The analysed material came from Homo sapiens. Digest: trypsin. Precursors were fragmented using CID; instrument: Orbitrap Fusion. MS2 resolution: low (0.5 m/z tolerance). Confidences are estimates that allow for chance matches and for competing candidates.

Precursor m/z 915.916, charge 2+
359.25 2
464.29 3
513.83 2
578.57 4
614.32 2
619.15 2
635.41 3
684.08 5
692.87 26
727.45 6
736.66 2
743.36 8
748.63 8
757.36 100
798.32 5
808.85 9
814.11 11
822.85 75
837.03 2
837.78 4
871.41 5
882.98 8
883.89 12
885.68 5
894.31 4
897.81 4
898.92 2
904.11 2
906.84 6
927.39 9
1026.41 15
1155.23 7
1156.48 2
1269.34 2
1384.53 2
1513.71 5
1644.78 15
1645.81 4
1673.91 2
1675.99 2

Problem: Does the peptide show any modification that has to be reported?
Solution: Yes, it bears a TMT 6/10/11-plex tag on the N-terminus and carbamidomethylation on C3.

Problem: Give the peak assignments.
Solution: {"614.32": "b3 +[TMT6plex]-SHC[Carbamidomethyl]", "727.45": "b4 +I", "798.32": "b5 +A", "927.39": "b6 +E", "1026.41": "b7 +V", "513.83": "b7++", "1269.34": "b9 +EN", "635.41": "b9++", "1384.53": "b10 +D", "692.87": "b10++", "1513.71": "b11 +E", "757.36": "b11++", "1644.78": "b12 +M", "822.85": "b12++", "871.41": "b13++ +P", "906.84": "prec-H2O++", "1645.81": "b12 13C"}

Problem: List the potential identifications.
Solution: [TMT6plex]-SHC[Carbamidomethyl]IAEVENDEMPA (0.98)

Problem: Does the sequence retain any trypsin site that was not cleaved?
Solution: Missed cleavages: none.